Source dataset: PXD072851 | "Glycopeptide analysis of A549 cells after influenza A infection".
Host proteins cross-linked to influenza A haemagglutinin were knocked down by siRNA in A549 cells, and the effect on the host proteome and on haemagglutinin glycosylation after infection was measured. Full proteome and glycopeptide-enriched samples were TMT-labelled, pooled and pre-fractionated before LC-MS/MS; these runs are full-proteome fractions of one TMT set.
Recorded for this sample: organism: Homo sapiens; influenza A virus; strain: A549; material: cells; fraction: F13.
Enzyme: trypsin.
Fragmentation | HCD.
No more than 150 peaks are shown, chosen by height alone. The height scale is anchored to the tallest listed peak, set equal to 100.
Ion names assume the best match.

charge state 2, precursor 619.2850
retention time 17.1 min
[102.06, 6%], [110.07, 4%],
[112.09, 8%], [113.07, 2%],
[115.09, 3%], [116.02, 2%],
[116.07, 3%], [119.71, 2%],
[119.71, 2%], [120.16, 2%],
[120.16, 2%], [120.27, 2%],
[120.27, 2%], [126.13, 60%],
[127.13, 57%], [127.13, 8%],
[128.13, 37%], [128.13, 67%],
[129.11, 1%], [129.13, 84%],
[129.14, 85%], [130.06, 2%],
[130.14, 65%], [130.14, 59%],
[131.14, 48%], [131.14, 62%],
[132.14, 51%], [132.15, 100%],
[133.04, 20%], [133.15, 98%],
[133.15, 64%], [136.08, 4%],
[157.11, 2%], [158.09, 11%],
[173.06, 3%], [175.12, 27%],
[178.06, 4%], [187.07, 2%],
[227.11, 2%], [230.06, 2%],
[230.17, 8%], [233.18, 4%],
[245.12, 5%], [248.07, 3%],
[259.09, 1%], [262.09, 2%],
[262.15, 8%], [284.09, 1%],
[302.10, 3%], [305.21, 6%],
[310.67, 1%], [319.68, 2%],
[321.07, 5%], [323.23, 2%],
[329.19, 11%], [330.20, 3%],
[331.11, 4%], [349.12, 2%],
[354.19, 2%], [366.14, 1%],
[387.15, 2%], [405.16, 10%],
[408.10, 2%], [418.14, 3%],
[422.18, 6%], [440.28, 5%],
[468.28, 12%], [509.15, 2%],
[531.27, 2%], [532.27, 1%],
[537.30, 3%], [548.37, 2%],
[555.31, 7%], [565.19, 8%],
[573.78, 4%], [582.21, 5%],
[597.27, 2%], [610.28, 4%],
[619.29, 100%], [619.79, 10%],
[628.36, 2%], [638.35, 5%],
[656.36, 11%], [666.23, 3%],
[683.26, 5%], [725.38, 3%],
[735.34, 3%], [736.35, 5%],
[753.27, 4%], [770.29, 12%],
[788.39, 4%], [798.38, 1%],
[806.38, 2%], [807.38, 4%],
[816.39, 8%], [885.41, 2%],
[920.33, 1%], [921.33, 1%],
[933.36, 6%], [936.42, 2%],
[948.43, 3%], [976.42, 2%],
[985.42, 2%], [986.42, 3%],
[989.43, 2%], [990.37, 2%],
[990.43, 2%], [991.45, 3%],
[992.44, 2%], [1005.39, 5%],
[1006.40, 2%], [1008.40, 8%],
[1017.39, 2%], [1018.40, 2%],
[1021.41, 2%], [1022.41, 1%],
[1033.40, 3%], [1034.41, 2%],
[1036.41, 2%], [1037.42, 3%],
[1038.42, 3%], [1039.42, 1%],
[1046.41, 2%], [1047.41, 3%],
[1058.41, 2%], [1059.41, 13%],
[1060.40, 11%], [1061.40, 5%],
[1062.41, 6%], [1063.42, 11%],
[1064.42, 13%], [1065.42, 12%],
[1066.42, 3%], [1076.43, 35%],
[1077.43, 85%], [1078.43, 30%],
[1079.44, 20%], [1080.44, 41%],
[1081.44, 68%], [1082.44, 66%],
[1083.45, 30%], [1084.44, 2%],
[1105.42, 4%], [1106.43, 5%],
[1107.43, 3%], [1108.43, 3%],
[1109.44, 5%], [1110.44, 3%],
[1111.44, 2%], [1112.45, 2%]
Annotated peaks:
112.09	immonium R-NH3
126.13	tag reporter
127.13	tag reporter
127.13	tag reporter
128.13	tag reporter
128.13	tag reporter
129.11	immonium R
129.13	tag reporter
129.14	tag reporter
130.14	tag reporter
130.14	tag reporter
131.14	tag reporter
131.14	tag reporter
132.14	tag reporter
132.15	tag reporter
133.04	immonium C(cam)
133.15	tag reporter
133.15	tag reporter
136.08	immonium Y
157.11	y1-H2O+
158.09	y1-NH3+
175.12	y1+
245.12	y2-NH3+
262.15	y2+
305.21	tag ion
331.11	STC[Carbamidomethyl]-H2O internal
349.12	STC[Carbamidomethyl] internal
405.16	y3-NH3+
408.10	C[Carbamidomethyl]C[Carbamidomethyl]S internal
422.18	y3+
440.28	a1+
468.28	b1+
509.15	STC[Carbamidomethyl]C[Carbamidomethyl] internal
537.30	b2-H2O+
555.31	b2+
565.19	y4-NH3+
582.21	y4+
610.28	precursor-H2O++
619.29	precursor++
619.79	precursor++ isotope
628.36	a3+
638.35	b3-H2O+
656.36	b3+
666.23	y5-NH3+
683.26	y5+
753.27	y6-NH3+
770.29	y6+
788.39	a4+
798.38	b4-H2O+
816.39	b4+
948.43	a5+
976.42	b5+
Suggested sequence: [TMTpro]-YSTC[Carbamidomethyl]C[Carbamidomethyl]SR
Reliability: 0.99
Modifications: a TMTpro tag on the N-terminus, carbamidomethylation on C4 and carbamidomethylation on C5; Matched intensity: 65%; Backbone bonds with an ion: 6 of 6; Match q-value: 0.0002; Source protein: Pogo transposable element with ZNF domain (POGZ, Q7Z3K3); Order not shown by the fragments: none